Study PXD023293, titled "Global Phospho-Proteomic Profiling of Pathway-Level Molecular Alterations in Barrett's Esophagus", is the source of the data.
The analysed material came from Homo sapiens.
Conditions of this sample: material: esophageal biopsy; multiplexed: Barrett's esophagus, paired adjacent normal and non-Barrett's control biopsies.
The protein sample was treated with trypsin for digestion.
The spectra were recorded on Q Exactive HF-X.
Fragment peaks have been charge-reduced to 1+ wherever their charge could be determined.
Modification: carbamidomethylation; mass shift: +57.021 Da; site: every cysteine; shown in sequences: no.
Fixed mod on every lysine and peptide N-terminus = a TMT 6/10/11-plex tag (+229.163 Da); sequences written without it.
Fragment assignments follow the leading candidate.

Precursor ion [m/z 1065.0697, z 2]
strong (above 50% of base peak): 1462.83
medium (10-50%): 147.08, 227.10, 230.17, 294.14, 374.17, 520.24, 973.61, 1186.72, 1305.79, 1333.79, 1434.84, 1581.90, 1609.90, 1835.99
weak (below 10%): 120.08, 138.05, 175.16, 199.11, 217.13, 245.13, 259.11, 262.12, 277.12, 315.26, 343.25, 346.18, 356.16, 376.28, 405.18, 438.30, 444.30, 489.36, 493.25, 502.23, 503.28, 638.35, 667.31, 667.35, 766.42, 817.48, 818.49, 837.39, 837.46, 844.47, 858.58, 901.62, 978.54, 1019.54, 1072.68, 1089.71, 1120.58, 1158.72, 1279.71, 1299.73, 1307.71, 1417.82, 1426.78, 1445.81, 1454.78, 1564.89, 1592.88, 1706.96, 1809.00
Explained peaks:
m/z 147.08: y1 +Q
m/z 294.14: y2 +F
m/z 520.24: y4 +PE
m/z 667.31: y5 +F
m/z 343.25: b1 +L
m/z 444.30: b2 +T
m/z 858.58: b4 +GK
m/z 973.61: b5 +D
m/z 1072.68: b6 +V
m/z 1186.72: b7 +N
m/z 1333.79: b8 +F
m/z 1462.83: b9 +E
m/z 1609.90: b10 +F
m/z 1706.96: b11 +P
m/z 1835.99: b12 +E
m/z 277.12: y2-NH3
m/z 405.18: y3-H2O
m/z 502.23: y4-H2O
m/z 1445.81: b9-NH3
m/z 1592.88: b10-NH3
m/z 315.26: a1
m/z 1158.72: a7
m/z 1305.79: a8
m/z 1434.84: a9
m/z 1581.90: a10
m/z 199.11: internal-PE-CO
m/z 217.13: internal-FP-CO
m/z 227.10: internal-PE
m/z 245.13: internal-FP
m/z 262.12: internal-NF
m/z 356.16: internal-EFP-H2O
m/z 374.17: internal-EFP
m/z 120.08: immonium F
m/z 230.17: tag ion
Best match: LTGKDVNFEFPEFQ 0.99
Modified residues: only the fixed ones; Elemental formula: C94[13C]8H151N19[15N]2O28; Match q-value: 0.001; Protein: Small ribosomal subunit protein eS7 (RPS7, P62081); Species: Homo sapiens; Peptide ends: one end was not made by the enzyme; Residues whose order the peaks leave open: G3-K4